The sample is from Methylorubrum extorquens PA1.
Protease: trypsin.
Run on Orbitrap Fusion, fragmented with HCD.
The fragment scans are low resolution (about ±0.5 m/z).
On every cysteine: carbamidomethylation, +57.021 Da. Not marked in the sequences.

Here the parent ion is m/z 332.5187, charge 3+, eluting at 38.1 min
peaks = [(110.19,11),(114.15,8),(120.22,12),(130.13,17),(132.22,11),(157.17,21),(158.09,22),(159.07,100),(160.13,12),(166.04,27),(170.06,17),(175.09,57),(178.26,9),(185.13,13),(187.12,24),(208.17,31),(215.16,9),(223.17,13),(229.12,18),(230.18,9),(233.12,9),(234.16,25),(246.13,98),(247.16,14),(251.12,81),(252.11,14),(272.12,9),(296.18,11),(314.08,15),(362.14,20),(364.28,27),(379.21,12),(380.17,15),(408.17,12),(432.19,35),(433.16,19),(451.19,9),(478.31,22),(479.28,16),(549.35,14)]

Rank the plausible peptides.
IHLEAWAR, confident

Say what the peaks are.
110.19: imm H
158.09: y1-NH3
159.07: imm W
175.09: y1
223.17: a2
229.12: y2-NH3
233.12: b2-H2O
246.13: y2
251.12: b2
364.28: b3 or y6-H2O++
432.19: y3

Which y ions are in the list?
y1, y2 and y3.